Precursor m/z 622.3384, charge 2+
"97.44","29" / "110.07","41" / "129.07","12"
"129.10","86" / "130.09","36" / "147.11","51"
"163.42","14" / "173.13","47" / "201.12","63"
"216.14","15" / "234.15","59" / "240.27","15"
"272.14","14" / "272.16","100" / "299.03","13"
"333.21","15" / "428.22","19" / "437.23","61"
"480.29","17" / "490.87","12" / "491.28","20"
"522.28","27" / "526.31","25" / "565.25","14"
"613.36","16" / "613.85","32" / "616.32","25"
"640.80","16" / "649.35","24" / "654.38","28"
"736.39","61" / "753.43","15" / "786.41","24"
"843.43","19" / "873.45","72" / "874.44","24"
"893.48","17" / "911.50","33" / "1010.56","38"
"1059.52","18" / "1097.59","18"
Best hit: SLAVHSGTTGSVK
How sure: 98%
Other possibilities: none in contention
Backbone bonds with an ion: 8 of 12 | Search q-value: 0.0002 | Precursor neutral mass: 1242.662 Da
Peak annotations:
m/z 272.16: b3
m/z 129.10: y1-H2O
m/z 873.45: y9
m/z 201.12: b2
m/z 437.23: y9^2
m/z 736.39: y8
m/z 147.11: y1
m/z 173.13: a2
m/z 110.07: Imm-H
m/z 130.09: y1-NH3
m/z 522.28: y11^2
m/z 649.35: y7
m/z 491.28: y5
m/z 428.22: y9-H2O^2
m/z 333.21: y3

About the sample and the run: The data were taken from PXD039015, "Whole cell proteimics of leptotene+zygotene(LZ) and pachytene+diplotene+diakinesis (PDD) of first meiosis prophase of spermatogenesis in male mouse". The sample analysed here came from Mus musculus. Proteins were proteolysed with trypsin. Fragmentation by HCD; spectra measured on Q Exactive Plus.